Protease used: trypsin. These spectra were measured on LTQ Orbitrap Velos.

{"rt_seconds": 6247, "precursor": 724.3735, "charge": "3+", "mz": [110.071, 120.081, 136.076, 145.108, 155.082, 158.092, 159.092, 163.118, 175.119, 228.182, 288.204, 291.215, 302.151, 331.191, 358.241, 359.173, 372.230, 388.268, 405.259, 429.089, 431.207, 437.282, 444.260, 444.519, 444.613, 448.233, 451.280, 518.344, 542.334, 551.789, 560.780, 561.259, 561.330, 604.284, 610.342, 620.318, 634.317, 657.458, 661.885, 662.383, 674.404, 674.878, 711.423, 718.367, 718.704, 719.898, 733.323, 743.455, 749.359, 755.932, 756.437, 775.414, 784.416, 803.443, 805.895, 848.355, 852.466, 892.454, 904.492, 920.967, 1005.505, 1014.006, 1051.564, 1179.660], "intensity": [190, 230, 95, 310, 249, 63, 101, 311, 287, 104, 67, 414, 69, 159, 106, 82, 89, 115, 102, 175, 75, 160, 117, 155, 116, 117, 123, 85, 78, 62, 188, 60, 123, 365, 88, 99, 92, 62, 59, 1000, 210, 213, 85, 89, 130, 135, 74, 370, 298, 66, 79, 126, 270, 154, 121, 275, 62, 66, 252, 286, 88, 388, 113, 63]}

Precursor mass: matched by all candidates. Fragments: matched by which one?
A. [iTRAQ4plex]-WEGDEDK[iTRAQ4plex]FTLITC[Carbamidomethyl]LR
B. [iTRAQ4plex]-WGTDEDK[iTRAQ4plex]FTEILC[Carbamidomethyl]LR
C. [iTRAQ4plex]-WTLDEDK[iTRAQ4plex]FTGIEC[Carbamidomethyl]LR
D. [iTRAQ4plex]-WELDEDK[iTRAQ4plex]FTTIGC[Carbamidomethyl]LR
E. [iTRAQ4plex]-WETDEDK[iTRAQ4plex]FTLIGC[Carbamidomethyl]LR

B, that is, [iTRAQ4plex]-WGTDEDK[iTRAQ4plex]FTEILC[Carbamidomethyl]LR.

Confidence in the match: 0.99
Identified fragments: 120.08 -> imm(F) | 145.11 -> intact tag | 158.09 -> y1-NH3 | 159.09 -> imm(W) | 175.12 -> y1 | 288.20 -> y2 | 331.19 -> b1 | 431.21 -> y3-NH3 | 448.23 -> y3 | 560.78 -> b7²⁺ | 604.28 -> b4 | 634.32 -> b8²⁺ | 662.38 -> y9²⁺ | 674.40 -> y5 | 718.37 -> precursor-H2O³⁺ | 718.70 -> precursor-NH3³⁺ | 719.90 -> y10²⁺ | 733.32 -> b5 | 749.36 -> b10²⁺ | 775.41 -> y11-H2O²⁺ | 784.42 -> y11²⁺ | 803.44 -> y6 | 805.90 -> b11²⁺ | 848.36 -> b6 | 892.45 -> y13²⁺ | 904.49 -> y7 | 920.97 -> y14²⁺ | 1051.56 -> y8